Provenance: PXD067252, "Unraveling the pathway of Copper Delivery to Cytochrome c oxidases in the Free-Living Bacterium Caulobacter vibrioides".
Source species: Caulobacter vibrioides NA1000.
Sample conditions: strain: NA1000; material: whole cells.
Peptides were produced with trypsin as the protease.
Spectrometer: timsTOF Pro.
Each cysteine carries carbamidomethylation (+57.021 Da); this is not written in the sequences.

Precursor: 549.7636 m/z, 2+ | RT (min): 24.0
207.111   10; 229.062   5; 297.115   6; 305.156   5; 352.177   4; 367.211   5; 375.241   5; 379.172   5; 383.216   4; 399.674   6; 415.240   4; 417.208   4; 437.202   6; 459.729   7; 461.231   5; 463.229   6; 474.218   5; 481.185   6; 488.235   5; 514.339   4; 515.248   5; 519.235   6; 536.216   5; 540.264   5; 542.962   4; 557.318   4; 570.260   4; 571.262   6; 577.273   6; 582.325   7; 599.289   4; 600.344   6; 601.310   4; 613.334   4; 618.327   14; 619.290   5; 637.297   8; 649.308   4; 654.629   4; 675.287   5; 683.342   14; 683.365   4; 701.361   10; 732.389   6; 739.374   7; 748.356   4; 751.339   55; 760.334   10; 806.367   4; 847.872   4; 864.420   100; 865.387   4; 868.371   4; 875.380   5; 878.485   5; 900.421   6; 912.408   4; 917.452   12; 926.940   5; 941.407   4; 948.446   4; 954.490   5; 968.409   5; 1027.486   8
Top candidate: AYLNRPSDY (prob. 0.99)
Modified residues: none
Molecular formula: C49H71N13O16
Calculated monoisotopic mass: 1097.5142 Da
Precursor mass error: -1.4 ppm
Intensity explained: 45%
Source protein: Peptidoglycan binding domain/FecR protein (CCNA_03435, A0A0H3CEX3)
Position in protein: 59-67
Species: Caulobacter vibrioides
Cleavage: one end was not made by the enzyme
Order not shown by the fragments: P6-D8
Interpreted peaks:
864.420 y7
751.339 y6
618.327 b5
917.452 b8
207.111 a2
1027.486 y8
637.297 y5
900.421 b8-NH3
481.185 y4
619.290 y5-H2O
601.310 b5-NH3